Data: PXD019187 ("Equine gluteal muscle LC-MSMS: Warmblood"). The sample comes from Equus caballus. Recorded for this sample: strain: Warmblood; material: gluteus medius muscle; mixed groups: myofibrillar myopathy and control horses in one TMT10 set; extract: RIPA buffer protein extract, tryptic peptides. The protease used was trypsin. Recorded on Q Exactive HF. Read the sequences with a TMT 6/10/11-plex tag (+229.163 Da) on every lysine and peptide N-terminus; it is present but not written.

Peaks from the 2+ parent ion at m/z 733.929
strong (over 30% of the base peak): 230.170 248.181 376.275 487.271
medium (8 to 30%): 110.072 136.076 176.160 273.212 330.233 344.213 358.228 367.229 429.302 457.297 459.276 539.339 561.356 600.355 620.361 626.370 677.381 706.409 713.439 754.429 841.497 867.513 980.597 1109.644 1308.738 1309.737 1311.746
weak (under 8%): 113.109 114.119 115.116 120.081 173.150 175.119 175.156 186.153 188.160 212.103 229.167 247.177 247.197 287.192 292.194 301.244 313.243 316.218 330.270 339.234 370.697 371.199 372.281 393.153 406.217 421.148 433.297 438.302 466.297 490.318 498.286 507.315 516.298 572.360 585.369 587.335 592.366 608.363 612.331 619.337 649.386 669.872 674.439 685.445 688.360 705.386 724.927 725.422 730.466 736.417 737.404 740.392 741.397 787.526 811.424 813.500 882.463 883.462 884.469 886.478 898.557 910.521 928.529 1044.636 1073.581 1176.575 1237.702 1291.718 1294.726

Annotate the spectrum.
- 376.275: y1
- 539.339: y2
- 626.370: y3
- 754.429: y4
- 867.513: y5
- 980.597: y6
- 1109.644: y7
- 358.228: b1
- 487.271: b2
- 600.355: b3
- 713.439: b4
- 841.497: b5
- 928.529: b6
- 608.363: y3-H2O
- 736.417: y4-H2O
- 737.404: y4-NH3
- 910.521: b6-H2O
- 1073.581: b7-H2O
- 330.233: a1
- 459.276: a2
- 572.360: a3
- 685.445: a4
- 813.500: a5
- 724.927: precursor-H2O(2+)
- 725.422: precursor-NH3(2+)
- 136.076: imm. Y
- 230.170: cleaved tag

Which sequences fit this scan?
QEIIQSYK, confident
Probably co-isolated: NPGNQAAYEHFETMK (3+, m/z 732.36): b3 498.286, y2 507.315, b4 612.331, b5 740.392, b6 811.424, b7 882.463, y5 884.469